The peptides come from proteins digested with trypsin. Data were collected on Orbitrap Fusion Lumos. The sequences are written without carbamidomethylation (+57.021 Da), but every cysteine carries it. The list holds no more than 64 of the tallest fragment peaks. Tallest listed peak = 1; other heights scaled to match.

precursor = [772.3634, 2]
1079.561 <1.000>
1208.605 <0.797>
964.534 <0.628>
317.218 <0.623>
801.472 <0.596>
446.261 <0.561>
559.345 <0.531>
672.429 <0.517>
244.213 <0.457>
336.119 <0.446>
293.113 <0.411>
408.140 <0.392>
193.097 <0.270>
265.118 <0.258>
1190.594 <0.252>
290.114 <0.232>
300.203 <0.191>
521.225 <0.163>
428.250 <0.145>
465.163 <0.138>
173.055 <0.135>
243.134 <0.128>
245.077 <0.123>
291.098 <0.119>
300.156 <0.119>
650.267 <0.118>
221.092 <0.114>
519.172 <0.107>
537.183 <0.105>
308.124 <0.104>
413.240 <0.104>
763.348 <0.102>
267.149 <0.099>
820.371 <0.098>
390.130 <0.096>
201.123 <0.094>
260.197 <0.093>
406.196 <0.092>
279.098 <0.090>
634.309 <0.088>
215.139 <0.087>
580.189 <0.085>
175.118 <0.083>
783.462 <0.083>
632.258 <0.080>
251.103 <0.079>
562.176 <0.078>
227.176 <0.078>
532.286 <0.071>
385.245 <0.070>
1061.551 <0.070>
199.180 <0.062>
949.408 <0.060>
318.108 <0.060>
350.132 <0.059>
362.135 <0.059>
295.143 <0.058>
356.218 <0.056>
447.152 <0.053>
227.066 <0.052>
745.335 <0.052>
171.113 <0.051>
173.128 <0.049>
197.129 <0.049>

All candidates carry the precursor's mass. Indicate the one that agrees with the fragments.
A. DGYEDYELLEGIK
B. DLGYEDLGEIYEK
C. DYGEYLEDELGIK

DGYEDYELLEGIK, listed as A. Matched b and y ion counts: 13 for A, 0 for B and 8 for C.

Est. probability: 99%
Marked peaks: internal GI = 171.11, b2 = 173.06, internal GY-CO = 193.10, internal LL-CO = 199.18, internal EL-CO = 215.14, internal GY = 221.09, internal ED-H2O = 227.07, internal LL = 227.18, internal EL = 243.13, internal ED = 245.08, internal DY-CO = 251.10, y2 = 260.20, internal YE-CO = 265.12, internal DY = 279.10, internal YE = 293.11, internal LEG = 300.16, a3 = 308.12, y3 = 317.22, b3-H2O = 318.11, b3 = 336.12, internal GYE = 350.13, internal ELL = 356.22, internal YED-H2O = 390.13, internal YEL = 406.20, internal YED = 408.14, internal LLEG = 413.24, y4-H2O = 428.25, y4 = 446.26, b4-H2O = 447.15, b4 = 465.16, internal DYEL = 521.23, internal EDYE = 537.18, y5 = 559.35, b5-H2O = 562.18, b5 = 580.19, y6 = 672.43, y7-H2O = 783.46, y7 = 801.47, y8 = 964.53, y9-H2O = 1061.55, y9 = 1079.56, y10-H2O = 1190.59, y10 = 1208.61